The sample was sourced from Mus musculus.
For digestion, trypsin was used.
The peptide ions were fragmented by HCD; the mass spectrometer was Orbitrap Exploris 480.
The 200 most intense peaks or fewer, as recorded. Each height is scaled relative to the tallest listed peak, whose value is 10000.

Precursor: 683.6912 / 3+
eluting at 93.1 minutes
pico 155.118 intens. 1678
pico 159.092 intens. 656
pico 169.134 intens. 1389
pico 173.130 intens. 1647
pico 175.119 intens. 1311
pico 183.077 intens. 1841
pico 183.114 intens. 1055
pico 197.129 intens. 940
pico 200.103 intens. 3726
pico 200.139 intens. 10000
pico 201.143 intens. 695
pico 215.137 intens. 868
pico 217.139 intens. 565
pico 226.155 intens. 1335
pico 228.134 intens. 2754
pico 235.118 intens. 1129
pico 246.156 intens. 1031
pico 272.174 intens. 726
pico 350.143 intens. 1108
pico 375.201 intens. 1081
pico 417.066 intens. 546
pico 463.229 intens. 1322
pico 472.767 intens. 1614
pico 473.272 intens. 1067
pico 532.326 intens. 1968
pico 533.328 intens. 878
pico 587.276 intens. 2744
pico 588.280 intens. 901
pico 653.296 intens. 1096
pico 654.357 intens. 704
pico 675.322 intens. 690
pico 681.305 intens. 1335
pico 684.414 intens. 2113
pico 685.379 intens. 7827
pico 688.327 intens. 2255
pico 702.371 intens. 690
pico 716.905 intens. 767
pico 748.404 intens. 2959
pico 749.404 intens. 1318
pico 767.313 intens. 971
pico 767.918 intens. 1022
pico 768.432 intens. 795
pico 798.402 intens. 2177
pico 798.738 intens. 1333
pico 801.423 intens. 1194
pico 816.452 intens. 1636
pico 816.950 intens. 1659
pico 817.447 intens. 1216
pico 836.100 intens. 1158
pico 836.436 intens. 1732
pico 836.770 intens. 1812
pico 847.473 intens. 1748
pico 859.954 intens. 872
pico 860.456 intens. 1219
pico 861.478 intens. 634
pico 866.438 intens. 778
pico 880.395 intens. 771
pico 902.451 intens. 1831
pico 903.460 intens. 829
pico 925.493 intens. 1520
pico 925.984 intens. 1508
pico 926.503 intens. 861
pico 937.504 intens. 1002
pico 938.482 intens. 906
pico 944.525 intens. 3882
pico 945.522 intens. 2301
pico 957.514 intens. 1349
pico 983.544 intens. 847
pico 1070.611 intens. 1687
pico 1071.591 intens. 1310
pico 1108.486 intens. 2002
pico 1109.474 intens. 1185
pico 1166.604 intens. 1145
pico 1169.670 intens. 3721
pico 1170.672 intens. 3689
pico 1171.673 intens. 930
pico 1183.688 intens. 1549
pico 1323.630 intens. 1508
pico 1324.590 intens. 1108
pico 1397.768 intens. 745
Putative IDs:
1. AQMSPHDIPKPVTDFLPR (confidence 99%)
Elemental formula: C92H145N25O26S; Calculated monoisotopic mass: 2048.0513 Da; Mass error: +0.2 ppm; Explained intensity: 36%; Source protein: Leucine-rich repeat-containing protein 25 (Lrrc25, Q8K1T1); Location: 208-225
Peak labels: 175.119 = y(1); 183.077 = b(2)-NH3; 200.103 = b(2); 272.174 = y(2); 463.229 = int(PHDI); 472.767 = y(8)++; 473.272 = y(8)++ iso1; 532.326 = y(4); 533.328 = y(4) iso1; 748.404 = y(6); 749.404 = y(6) iso1; 767.313 = b(7); 767.918 = y(13)++; 816.452 = y(14)++; 816.950 = y(14)++ iso1; 817.447 = y(14)++ iso2; 847.473 = y(7); 859.954 = y(15)++; 860.456 = y(15)++ iso1; 880.395 = b(8); 925.493 = y(16)++; 944.525 = y(8); 945.522 = y(8) iso1; 1169.670 = y(10); 1170.672 = y(10) iso1; 1171.673 = y(10) iso2; 1397.768 = y(12)